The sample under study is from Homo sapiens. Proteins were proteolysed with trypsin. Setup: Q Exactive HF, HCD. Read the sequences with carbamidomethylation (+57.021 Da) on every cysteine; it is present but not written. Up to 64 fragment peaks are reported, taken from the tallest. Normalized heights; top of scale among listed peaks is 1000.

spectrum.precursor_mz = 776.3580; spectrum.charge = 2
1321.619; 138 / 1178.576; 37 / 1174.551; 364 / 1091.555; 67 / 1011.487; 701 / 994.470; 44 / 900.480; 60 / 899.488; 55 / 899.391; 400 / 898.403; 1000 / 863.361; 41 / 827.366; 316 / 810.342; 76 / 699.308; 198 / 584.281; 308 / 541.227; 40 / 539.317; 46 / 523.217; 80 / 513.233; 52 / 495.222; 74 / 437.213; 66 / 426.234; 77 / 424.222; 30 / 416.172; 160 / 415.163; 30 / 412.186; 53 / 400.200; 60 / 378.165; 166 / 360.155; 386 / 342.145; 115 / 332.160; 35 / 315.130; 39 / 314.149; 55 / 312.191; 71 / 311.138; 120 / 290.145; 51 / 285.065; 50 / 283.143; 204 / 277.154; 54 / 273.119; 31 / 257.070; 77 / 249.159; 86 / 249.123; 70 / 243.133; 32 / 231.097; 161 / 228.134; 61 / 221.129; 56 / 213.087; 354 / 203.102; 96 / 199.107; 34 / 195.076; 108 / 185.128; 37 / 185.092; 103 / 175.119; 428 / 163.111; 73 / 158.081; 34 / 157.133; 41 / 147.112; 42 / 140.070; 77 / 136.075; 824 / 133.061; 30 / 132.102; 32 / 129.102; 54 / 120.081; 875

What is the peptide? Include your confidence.
ETFYLAQDFFDR (firm, 99%)

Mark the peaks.
175.12: y1+ +R
290.15: y2+ +D
437.21: y3+ +F
584.28: y4+ +F
699.31: y5+ +D
827.37: y6+ +Q
898.40: y7+ +A
1011.49: y8+ +L
1174.55: y9+ +Y
1321.62: y10+ +F
231.10: b2+ +ET
378.17: b3+ +F
541.23: b4+ +Y
273.12: y2-NH3+
810.34: y6-NH3+
994.47: y8-NH3+
213.09: b2-H2O+
360.16: b3-H2O+
523.22: b4-H2O+
203.10: a2+
513.23: a4+
157.13: internal-LA-CO
185.13: internal-LA
221.13: internal-TF-CO
249.12: internal-TF
249.16: internal-YL-CO
277.15: internal-YL
283.14: internal-FY-CO
311.14: internal-FY
315.13: internal-AQD
412.19: internal-TFY
424.22: internal-FYL
120.08: imm F
136.08: imm Y

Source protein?
G1/S-specific cyclin-E1 (CCNE1, P24864), residues 164 to 175; the same sequence is also encoded elsewhere (other genes: 1).